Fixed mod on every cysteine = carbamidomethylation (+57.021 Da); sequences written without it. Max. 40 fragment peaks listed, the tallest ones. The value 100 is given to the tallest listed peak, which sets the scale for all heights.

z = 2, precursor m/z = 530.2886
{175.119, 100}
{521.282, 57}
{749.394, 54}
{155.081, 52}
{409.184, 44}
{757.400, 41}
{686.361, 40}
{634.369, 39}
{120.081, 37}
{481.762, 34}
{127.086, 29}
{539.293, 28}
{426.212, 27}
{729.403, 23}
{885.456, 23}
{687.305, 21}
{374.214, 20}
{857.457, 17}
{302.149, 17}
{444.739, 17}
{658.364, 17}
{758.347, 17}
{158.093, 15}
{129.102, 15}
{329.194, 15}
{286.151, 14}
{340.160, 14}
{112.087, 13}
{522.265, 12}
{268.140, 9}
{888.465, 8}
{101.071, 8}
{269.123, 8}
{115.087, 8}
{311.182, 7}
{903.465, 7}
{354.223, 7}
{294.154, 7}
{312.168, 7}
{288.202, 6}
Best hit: (+26.02)-AGRDIFAQR
Match probability: 90%
Modifications: an acetaldehyde adduct on the N-terminus
Calculated monoisotopic mass: 1058.5621 Da
Error: +0.5 ppm
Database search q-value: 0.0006
Protein's organism: Homo sapiens
Measured neutral mass: 1058.563 Da
Order not shown by the fragments: none
Ion assignments: 101.071 Q immonium | 112.087 R-NH3 immonium | 120.081 F immonium | 127.086 a2 | 155.081 b2 | 158.093 y1-NH3 | 175.119 y1 | 286.151 y2-NH3 | 294.154 b3-NH3 | 311.182 b3 | 374.214 y3 | 409.184 b4-NH3 | 426.212 b4 | 444.739 y7-NH3²⁺ | 481.762 y8²⁺ | 521.282 y4 | 522.265 b5-NH3 | 539.293 b5 | 634.369 y5 | 658.364 a6 | 686.361 b6 | 729.403 a7 | 749.394 y6 | 757.400 b7 | 857.457 a8 | 885.456 b8 | 888.465 y7-NH3

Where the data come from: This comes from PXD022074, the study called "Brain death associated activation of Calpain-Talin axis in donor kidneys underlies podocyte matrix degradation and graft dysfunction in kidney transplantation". The material is from Homo sapiens. Conditions of this sample: run type: fraction series; material: kidney cortex biopsy, pooled; fraction: gel slice 15. Cleaved with trypsin. Mass spectrometer: Q Exactive HF.